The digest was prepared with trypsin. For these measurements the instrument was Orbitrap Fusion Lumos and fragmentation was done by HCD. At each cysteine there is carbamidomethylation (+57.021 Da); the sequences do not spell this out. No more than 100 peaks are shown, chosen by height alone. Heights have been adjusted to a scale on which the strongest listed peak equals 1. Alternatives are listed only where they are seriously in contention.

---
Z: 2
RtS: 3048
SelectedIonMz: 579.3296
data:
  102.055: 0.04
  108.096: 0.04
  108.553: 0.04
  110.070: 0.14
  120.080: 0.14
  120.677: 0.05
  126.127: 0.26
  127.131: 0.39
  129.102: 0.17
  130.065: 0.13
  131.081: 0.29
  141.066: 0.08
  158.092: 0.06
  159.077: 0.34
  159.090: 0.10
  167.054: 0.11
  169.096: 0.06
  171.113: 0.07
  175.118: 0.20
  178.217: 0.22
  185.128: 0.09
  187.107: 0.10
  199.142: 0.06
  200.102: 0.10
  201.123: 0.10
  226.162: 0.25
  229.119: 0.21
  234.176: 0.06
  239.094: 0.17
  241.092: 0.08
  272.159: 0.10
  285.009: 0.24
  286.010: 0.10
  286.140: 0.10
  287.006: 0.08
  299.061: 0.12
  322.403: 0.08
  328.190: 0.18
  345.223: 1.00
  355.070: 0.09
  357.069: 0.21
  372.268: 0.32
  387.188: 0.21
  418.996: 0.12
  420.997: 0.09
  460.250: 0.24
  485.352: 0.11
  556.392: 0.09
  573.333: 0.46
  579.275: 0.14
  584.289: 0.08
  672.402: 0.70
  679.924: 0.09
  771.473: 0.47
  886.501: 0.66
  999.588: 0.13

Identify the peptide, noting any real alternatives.
#1 SALDVVLDGLR - 0.99

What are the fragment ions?
175.118: y1, 345.223: y3, 460.250: y4, 573.333: y5, 672.402: y6, 771.473: y7, 886.501: y8, 999.588: y9, 159.077: b2, 272.159: b3, 387.188: b4, 158.092: y1-NH3, 328.190: y6-NH3 2+, 141.066: b2-H2O, 131.081: a2, 171.113: internal GL, 185.128: internal AL, 199.142: internal VV, 201.123: internal LD-CO, 229.119: internal LD, 286.140: internal LDG